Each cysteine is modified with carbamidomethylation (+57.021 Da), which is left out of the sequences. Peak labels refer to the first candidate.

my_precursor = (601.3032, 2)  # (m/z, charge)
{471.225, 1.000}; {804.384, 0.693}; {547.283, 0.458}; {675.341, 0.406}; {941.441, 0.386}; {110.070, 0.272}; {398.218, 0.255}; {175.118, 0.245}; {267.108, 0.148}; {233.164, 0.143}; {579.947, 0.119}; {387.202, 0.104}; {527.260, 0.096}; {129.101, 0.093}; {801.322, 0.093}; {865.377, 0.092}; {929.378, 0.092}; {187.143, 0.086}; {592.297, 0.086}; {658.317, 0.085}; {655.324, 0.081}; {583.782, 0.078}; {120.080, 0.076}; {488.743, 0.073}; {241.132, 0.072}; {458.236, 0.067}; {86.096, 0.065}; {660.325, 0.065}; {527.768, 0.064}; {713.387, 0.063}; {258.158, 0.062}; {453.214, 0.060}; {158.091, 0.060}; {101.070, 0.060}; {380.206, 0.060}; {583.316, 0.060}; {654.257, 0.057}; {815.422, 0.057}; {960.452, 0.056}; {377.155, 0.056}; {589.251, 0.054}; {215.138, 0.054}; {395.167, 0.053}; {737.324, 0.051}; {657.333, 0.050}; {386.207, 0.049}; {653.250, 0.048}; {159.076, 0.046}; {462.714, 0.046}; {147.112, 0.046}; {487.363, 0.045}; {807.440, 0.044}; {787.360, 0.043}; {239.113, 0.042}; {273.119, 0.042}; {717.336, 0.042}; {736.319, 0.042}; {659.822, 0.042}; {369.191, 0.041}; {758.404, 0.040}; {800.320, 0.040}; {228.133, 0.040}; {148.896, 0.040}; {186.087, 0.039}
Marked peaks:
mz,ion
175.118,y1 +R
547.283,y5
675.341,y6 +Q
804.384,y7 +E
941.441,y8 +H
471.225,y8 2+
527.768,y9 2+ +I
398.218,b3 +FIH
527.260,b4 +E
655.324,b5 +Q
158.091,y1-NH3
258.158,y2-H2O
657.333,y6-H2O
658.317,y6-NH3
787.360,y7-NH3
462.714,y8-NH3 2+
380.206,b3-H2O
233.164,a2
592.297,parent-H2O 2+
239.113,int HE-CO
267.108,int HE
377.155,int HEQ-H2O
395.167,int HEQ
86.096,imm. L/I
101.070,imm. Q
110.070,imm. H
120.080,imm. F
Potential peptides: {"FIHEQPSSTR": "99%"}
Modified residues: none; Elemental formula: C52H80N16O17; Intensity explained: 70%; Cleavages seen: 6 of 9; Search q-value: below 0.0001; From protein: CorA family Mg2+ transporter protein (TGME49_305190, S8EYG0); Position in protein: 665-674; Organism: Toxoplasma gondii; Observed mass: 1200.592 Da

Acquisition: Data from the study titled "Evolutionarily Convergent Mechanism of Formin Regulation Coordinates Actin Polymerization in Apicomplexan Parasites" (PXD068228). Species: Toxoplasma gondii ME49. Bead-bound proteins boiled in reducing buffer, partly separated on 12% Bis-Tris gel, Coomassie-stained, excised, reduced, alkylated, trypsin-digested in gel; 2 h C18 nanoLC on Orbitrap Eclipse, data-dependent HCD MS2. Cleaved with trypsin. Acquisition was done on Orbitrap Eclipse.